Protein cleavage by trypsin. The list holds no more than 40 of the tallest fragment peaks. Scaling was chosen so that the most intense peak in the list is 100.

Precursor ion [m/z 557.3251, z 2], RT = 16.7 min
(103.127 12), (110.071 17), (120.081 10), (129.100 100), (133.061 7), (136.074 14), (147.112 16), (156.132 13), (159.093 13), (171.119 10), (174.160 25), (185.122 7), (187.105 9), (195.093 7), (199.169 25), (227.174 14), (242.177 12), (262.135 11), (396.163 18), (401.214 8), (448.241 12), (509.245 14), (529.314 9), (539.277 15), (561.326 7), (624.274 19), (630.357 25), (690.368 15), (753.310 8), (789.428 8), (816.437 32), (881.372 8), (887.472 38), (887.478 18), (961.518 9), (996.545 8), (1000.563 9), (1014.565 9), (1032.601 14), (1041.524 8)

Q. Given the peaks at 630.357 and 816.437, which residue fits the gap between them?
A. Peak-to-peak difference 186.080; matches tryptophan (W), residue mass 186.079.

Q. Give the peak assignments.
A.
m/z 159.093: immonium W
m/z 227.174: b2
m/z 401.214: y3
m/z 529.314: y4
m/z 630.357: y5
m/z 816.437: y6
m/z 887.472: y7
m/z 1000.563: y8

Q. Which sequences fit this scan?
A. LLAWTKPER
Assignment confidence: secure